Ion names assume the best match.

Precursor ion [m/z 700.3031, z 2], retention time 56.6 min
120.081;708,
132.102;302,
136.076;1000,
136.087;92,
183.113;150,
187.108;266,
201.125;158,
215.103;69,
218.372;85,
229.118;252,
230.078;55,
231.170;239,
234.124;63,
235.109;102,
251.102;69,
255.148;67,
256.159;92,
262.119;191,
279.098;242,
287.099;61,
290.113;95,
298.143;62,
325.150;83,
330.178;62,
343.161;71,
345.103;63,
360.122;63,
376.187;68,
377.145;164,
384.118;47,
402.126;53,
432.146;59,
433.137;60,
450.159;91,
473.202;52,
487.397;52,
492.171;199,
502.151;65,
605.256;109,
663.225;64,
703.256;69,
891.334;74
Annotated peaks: 120.081: immonium F, 132.102: y1, 136.076: immonium Y, 187.108: internal-DV-CO, 201.125: a2, 215.103: internal-DV, 229.118: b2, 230.078: internal-ND, 231.170: y2, 234.124: internal-FN-CO, 251.102: internal-YD-CO, 262.119: internal-FN, 279.098: internal-YD, 287.099: internal-DGN, 345.103: internal-NDD, 376.187: b3, 377.145: internal-DFN, 402.126: internal-NDDG, 450.159: internal-DGNY, 473.202: b4-NH3, 492.171: internal-DFND, 605.256: b5, 703.256: b6-NH3
Potential peptides:
1. LDFNDDGNYDVL [99%]
Mods: none; Monoisotopic mass: 1398.5939 Da; Cleavages seen: 5 of 11; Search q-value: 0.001

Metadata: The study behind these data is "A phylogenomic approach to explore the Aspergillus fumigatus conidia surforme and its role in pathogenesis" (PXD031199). Trypsin shaving of the conidial surface of four Aspergillus species (A. fumigatus, A. fischeri, A. oerlinghausenensis, A. lentulus) in resting and swollen (4 h germinated) conidia. The aim is to find surface proteins unique to A. fumigatus. Three biological replicates per species. Sample conditions: material: conidial surface peptides (trypsin shaving); medium: potato dextrose agar. Proteins were cut into peptides with trypsin. For these measurements the instrument was Q Exactive HF.